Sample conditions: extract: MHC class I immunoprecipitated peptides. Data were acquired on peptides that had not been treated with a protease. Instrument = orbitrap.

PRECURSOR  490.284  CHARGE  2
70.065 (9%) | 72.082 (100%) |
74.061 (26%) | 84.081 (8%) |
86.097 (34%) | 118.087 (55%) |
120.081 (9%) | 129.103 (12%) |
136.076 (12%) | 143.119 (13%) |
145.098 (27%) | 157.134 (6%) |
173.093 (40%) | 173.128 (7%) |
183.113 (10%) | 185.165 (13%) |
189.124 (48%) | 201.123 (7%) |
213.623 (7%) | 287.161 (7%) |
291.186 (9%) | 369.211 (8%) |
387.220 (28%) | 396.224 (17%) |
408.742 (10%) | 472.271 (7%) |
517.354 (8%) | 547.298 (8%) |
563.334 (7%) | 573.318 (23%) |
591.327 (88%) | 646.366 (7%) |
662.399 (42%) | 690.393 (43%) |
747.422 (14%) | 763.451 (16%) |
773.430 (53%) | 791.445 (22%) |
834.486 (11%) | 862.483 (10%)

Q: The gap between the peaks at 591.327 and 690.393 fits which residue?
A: Gap: 99.066 | Match: valine (V) | Residue mass: 99.068

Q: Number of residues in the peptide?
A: 9 residues.

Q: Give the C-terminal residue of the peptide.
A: The residue is valine (V).

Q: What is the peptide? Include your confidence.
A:
* RVFSTVTAV [high, 98%]

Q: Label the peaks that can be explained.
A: {"72.082": "imm(V)", "591.327": "b5", "118.087": "y1", "773.430": "b7-H2O", "189.124": "y2", "690.393": "b6", "662.399": "a6", "173.093": "internal TA", "387.220": "b7-H2O^2", "145.098": "internal TA-CO", "74.061": "imm(T)", "573.318": "b5-H2O", "791.445": "b7", "396.224": "b7^2", "763.451": "a7", "834.486": "a8", "862.483": "b8", "183.113": "internal TV-H2O", "120.081": "imm(F)", "563.334": "a5", "472.271": "b4-H2O", "287.161": "b5-H2O^2", "201.123": "internal TV", "173.128": "internal TV-CO"}

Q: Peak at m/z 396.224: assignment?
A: The peak at m/z 396.224 comes from b7^2, that is, the first 7 residues (RVFSTVT), charge 2+.